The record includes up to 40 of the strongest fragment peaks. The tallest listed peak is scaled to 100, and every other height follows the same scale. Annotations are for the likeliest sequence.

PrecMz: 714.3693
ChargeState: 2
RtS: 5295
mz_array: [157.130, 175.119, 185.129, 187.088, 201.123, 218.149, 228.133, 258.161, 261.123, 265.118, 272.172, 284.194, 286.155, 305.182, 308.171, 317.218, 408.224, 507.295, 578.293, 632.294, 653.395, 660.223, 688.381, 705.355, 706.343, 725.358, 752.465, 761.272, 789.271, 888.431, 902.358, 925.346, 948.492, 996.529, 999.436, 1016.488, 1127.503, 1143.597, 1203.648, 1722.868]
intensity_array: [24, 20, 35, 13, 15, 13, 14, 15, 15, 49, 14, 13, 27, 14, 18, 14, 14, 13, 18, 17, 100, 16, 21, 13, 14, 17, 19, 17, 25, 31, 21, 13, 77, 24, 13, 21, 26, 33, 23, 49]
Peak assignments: 305.18 is y3 +TGK; 578.29 is y5 +SW; 725.36 is y6 +F; 888.43 is y7 +Y; 1016.49 is y8 +Q; 185.13 is b2 +AL; 284.19 is b3 +V; 1127.50 is y9-NH3; 705.36 is precursor-H2O++
Putative IDs: {"ALVQQYFSWTGK": "confident, 99%"}
Modifications: none | Precursor mass error: -0.3 ppm | Matched intensity: 20% | Bonds covered: 7 of 11 | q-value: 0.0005 | Measured neutral mass: 1426.724 Da

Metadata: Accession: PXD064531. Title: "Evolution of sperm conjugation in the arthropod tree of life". The digestion used trypsin. Instrument: Orbitrap Fusion Lumos.